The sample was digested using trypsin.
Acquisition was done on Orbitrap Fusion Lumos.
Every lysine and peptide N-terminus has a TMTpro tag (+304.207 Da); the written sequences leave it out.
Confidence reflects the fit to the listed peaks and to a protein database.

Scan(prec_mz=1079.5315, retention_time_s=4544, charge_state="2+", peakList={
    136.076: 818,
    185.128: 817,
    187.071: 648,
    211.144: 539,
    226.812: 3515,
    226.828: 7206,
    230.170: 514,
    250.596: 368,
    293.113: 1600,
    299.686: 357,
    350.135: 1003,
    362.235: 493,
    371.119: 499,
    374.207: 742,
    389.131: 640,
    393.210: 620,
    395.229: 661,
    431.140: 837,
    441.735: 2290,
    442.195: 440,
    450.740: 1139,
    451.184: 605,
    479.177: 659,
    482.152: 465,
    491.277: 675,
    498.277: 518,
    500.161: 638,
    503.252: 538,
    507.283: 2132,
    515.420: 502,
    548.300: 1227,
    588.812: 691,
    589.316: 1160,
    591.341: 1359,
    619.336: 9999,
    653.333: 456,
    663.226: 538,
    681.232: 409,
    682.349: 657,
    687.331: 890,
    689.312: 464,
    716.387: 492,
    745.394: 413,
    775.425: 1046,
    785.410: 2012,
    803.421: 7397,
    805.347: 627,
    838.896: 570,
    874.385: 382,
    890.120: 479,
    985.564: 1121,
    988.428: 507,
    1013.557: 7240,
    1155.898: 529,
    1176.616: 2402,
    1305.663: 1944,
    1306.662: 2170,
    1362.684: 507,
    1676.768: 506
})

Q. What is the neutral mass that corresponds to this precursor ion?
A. That works out to 2157.048 Da: (m/z − 1.00728) × 2.

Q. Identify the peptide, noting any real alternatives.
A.
1. GEGAPSPIYEGEDSVIAY	99%

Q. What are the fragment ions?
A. b4 at 619.34; b6 at 803.42; b8 at 1013.56; b9 at 1176.62; b10 iso1 at 1306.66; b6-H2O at 785.41; b10 at 1305.66; int YE at 293.11; a4 at 591.34; b3 at 548.30; a8 at 985.56; a6 at 775.43; int YEG at 350.14; int PSPIYE at 687.33; int EGED at 431.14; imm Y at 136.08; int IA at 185.13; int PIY at 374.21; b2 at 491.28; int PSPI at 395.23; int YEGE at 479.18; int EG at 187.07; int GEDS at 389.13; int PI at 211.14; int PIYE at 503.25; b11 at 1362.68; b1 at 362.24; b5 at 716.39; int PIYEGE at 689.31

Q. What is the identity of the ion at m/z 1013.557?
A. The peak at m/z 1013.557 is the ion b8, which here means the first 8 residues (GEGAPSPI), charge 1+.

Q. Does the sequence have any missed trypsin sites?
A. There are none.